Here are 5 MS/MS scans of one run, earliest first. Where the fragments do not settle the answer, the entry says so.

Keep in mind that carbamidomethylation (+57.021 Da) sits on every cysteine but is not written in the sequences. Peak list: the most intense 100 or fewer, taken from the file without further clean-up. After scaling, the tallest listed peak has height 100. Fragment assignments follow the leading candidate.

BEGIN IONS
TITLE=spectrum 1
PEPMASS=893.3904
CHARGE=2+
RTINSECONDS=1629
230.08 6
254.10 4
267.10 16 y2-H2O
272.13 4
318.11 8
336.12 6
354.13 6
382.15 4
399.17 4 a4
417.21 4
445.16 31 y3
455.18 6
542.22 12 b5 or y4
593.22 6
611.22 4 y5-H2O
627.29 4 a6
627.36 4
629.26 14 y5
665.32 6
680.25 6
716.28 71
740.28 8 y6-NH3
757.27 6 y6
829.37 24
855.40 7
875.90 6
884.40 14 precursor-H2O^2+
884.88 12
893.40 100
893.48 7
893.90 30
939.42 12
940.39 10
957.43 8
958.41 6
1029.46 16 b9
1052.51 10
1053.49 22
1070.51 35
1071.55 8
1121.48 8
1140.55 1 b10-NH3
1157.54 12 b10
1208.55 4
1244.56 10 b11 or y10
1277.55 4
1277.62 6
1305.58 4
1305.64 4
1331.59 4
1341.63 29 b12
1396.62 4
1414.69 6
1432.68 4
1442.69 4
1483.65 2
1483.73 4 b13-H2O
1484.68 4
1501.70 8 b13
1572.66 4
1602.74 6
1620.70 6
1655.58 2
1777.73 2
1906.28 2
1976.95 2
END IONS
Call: ELIADISTWQSPCS(ph)V (weak); else ELIADISTWQS(ph)PCSV (very weak)

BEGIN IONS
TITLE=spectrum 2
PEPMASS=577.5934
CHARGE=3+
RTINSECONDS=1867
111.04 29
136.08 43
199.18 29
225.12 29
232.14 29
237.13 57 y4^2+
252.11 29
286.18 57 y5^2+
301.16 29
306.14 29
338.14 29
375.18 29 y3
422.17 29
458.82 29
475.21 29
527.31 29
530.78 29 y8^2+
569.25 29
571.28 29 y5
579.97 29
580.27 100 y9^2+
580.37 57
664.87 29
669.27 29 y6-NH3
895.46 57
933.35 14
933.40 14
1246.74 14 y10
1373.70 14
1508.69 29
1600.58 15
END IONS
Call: (ac)-LLESSVMY(ph)DVPNNK (weak); else (ac)-LLESS(ph)VMYDVPNNK (very weak); else (ac)-LLES(ph)SVMYDVPNNK (very weak)

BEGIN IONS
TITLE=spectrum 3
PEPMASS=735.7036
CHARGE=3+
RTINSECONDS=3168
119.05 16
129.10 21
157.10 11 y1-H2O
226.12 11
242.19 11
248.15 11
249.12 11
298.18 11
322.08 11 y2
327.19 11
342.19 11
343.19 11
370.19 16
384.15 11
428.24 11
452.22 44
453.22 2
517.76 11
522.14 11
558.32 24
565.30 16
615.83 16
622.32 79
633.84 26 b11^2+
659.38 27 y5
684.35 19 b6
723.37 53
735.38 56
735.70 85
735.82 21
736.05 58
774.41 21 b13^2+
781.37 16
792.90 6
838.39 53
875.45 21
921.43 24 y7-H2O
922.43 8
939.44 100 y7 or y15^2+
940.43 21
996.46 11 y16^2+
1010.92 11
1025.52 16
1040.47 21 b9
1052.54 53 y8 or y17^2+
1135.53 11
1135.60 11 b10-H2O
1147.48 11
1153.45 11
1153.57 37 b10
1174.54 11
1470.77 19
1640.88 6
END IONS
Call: TLIIENLDQLLS(ph)LS(ph)IGFR (strong); else IKPDPDNGTITITDTGIGM(ox)TK picked at isotope +1 (very weak)
Cleavages seen: 7 of 17

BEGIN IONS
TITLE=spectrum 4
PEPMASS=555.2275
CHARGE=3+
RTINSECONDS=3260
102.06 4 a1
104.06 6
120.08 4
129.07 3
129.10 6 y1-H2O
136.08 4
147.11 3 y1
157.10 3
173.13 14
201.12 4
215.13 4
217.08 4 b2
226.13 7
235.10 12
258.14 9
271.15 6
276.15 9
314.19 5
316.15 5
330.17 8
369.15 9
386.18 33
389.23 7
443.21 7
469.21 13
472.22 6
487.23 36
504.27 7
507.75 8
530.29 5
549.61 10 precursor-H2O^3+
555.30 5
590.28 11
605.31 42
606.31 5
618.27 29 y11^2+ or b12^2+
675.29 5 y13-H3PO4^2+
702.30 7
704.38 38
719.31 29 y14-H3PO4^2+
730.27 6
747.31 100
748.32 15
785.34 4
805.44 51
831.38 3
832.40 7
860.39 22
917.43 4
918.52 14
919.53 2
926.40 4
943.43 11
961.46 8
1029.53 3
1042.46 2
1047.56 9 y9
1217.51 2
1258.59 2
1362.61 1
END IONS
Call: ESPDSTTKSSQSDS(ph)K (weak); else ESPDSTTKSSQS(ph)DSK (very weak); else ESPDSTTKSS(ph)QSDSK (very weak)

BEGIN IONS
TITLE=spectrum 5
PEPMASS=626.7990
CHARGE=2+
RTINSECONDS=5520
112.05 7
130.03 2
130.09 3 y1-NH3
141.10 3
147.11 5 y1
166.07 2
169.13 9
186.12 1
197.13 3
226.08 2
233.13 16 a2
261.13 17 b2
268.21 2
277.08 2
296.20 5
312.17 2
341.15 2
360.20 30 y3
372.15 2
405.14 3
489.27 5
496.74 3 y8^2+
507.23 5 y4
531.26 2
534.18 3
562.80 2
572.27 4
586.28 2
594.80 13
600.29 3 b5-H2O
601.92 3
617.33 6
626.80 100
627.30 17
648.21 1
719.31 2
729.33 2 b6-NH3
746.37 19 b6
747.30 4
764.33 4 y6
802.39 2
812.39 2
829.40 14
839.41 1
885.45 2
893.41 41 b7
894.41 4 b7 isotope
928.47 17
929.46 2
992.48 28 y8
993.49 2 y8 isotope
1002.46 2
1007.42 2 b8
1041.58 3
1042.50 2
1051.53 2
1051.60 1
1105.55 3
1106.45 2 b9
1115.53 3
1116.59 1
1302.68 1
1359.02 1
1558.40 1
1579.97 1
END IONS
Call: MELDEKM(ox)NVK (very strong)
Cleavages seen: 6 of 9

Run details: Material from Arabidopsis thaliana was analysed. Digest: trypsin. Data were collected on TripleTOF 5600. Low-resolution MS/MS; allow 0.5 m/z on fragment masses.